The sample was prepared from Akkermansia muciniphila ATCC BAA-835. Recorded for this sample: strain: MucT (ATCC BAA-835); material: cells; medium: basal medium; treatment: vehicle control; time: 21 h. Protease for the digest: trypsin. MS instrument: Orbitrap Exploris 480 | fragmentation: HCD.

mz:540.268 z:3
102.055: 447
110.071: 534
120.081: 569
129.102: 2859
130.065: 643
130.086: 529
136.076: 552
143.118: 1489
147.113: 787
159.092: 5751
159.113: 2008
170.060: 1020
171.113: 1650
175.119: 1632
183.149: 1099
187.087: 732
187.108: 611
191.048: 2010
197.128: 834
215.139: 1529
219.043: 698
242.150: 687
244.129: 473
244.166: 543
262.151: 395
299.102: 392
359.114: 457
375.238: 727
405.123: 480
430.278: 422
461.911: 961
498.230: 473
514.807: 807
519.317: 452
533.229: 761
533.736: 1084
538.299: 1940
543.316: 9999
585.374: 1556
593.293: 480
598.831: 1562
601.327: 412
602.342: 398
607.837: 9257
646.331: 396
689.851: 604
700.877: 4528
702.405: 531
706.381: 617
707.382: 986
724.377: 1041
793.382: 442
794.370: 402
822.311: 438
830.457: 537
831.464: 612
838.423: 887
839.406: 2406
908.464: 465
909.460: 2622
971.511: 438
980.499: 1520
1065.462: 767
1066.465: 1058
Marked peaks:
* 175.119 = y1+
* 585.374 = y5+
* 514.807 = y9++
* 543.316 = y10++
* 607.837 = y11++
* 700.877 = y12++
* 219.043 = b2+
* 405.123 = b3+
* 598.831 = y11-H2O++
* 191.048 = a2+
* 197.128 = internal VP
* 215.139 = internal TL
* 102.055 = imm. E
* 159.092 = imm. W
Interpretation: DCWEGGMRVPTLVR, probable
Modified residues: none
Chemical formula: C69H111N21O20S2
Share of listed intensity explained: 49%
Backbone bonds with an ion: 6 of 13
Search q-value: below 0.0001
Source protein: Sulfatase (Amuc_0451, B2UNH7)
Protein's organism: Akkermansia muciniphila
Observed mass: 1617.782 Da